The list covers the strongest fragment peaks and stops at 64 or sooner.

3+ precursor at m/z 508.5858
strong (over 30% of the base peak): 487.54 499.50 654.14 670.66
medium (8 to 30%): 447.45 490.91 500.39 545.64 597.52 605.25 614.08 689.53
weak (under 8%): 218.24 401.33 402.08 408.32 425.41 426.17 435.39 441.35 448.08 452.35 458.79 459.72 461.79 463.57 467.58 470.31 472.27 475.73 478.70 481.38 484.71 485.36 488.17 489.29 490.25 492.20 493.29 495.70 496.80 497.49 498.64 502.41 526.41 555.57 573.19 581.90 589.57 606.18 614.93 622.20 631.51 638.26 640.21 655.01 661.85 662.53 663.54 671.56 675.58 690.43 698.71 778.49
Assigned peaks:
| m/z | ion |
|---|---|
| 778.49 | y6 |
| 545.64 | y9^2 +SSH |
| 614.08 | y10^2 +H |
| 670.66 | y11^2 +L |
| 435.39 | b4 |
| 654.14 | b11^2 |
| 689.53 | b12^2 +A |
| 447.45 | b8^2 or y11^3 |
| 605.25 | y10-NH3^2 or y10-H2O^2 |
Call: ALLHSSHM[Oxidation]FHEAK 99%
Chemical formula: C67H102N20O19S
Calculated monoisotopic mass: 1522.7351 Da
Intensity explained: 28%
Bonds covered: 6 of 12
Neutral mass: 1522.736 Da
Residues the ladder does not order: A1-L2, S5-H7, M8-E11

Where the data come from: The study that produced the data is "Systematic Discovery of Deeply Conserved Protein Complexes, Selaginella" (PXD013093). Species of origin: Selaginella moellendorffii. Sample details: run type: fraction series; material: green tissue; extract: native protein extract, size exclusion chromatography; fraction: SEC fraction 23. Cleavage enzyme: trypsin. The instrument in this experiment was Orbitrap Fusion Lumos. Fragments were measured at unit resolution, so match them within 0.5 m/z.